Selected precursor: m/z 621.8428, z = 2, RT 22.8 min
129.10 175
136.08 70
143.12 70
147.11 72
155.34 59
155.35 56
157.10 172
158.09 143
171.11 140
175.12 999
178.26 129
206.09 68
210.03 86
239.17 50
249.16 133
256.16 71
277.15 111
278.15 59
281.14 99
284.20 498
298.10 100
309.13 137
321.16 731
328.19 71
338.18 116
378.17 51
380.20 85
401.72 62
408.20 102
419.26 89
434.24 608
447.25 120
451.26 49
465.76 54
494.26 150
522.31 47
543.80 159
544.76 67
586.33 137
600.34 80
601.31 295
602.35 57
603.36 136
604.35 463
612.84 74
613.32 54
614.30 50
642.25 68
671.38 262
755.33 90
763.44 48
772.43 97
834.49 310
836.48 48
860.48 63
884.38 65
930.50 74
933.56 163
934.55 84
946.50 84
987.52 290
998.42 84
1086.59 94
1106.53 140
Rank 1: (carb)-LVGGTTPGKGGQK
Estimated confidence: likely
Precursor neutral mass: 1241.671 Da
Labelled peaks:
ion	m/z
y11	987.52
y7	671.38
a1	129.10
b1	157.10
y12 2+	543.80
y11 2+	494.26
b10-H2O 2+	447.25
y8	772.43
y12	1086.59
y10	930.50
parent-H2O 2+	612.84
y1	147.11
b2	256.16
parent-NH3 2+	613.32
y10 2+	465.76

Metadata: organism=Mus musculus. Recorded for this sample: material: kidney; time: adult; extract: 80S ribosome (monosome) proteins. The proteins had been digested by trypsin. Setup: Orbitrap Fusion Lumos, HCD.